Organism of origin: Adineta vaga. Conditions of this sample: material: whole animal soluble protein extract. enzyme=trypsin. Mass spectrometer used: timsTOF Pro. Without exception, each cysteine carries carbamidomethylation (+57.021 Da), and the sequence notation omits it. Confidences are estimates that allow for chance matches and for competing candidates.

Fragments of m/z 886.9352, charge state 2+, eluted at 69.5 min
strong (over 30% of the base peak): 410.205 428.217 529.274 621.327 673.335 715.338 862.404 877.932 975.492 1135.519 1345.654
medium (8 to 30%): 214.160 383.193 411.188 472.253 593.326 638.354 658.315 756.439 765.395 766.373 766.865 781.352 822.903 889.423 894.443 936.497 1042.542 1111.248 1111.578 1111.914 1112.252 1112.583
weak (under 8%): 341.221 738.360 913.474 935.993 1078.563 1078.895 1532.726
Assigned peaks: [(472.253, "y4"), (529.274, "y5 +G"), (658.315, "y6 +E"), (715.338, "y7 +G"), (862.404, "y8 +F"), (975.492, "y9 +L"), (1135.519, "y10 +C"), (1345.654, "y12 +PI"), (673.335, "y12^2+"), (766.373, "y14^2+ +GE"), (822.903, "y15^2+ +L"), (428.217, "b4"), (638.354, "b6 +PI"), (410.205, "b4-H2O"), (411.188, "b4-NH3"), (621.327, "b6-NH3"), (781.352, "b7-NH3"), (894.443, "b8-NH3"), (877.932, "precursor-H2O^2+")]
Candidate peptides: {"QLGEPICLFGEGPAER": "confident"}
Modifications: only the fixed ones | Formula: C77H121N21O25S | Calculated mass: 1771.8563 Da | Explained intensity: 74% | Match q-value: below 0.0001